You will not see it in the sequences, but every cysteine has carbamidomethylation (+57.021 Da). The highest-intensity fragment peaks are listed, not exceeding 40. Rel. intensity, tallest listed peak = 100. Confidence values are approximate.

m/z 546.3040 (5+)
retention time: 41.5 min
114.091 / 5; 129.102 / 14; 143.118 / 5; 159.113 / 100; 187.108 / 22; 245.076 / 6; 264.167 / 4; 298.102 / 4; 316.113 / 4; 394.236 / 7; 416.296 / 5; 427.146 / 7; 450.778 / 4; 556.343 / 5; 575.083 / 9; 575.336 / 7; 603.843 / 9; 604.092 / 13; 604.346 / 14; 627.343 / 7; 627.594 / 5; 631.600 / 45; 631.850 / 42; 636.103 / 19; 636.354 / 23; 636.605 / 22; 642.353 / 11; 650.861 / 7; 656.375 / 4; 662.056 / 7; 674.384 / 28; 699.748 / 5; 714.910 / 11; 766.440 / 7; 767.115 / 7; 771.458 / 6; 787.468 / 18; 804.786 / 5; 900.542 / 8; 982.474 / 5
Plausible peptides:
- SVEDAEIKTNVLKQNSALLEEKLR | 99%
Mods: none; Theoretical neutral mass: 2726.4814 Da; Precursor error: +0.8 ppm; Intensity explained: 51%; Backbone bonds with an ion: 12 of 23; Source protein: Testis-specific serine kinase substrate (TSKS, Q9UJT2); Organism: Homo sapiens; Observed mass: 2726.484 Da; Stretches of unproven order: S1-V2, A5-E6, K8-V11, Q14-A17, K22-R24
Interpreted peaks:
416.296 y3+ +KLR
674.384 y5+ +EE
787.468 y6+ +L
394.236 y6++
900.542 y7+ +L
450.778 y7++
650.861 y11++
714.910 y12++ +K
771.458 y13++ +L
662.056 y17+++
699.748 y18+++ +I
766.440 y20+++ +AE
804.786 y21+++ +D
187.108 b2+ +SV
264.167 y4-H2O++
656.375 y5-H2O+
642.353 y11-NH3++
159.113 a2+
245.076 int ED
298.102 int EDA-H2O
316.113 int EDA

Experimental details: Biological source: Homo sapiens. Proteolysis: trypsin. The fragmentation method was HCD.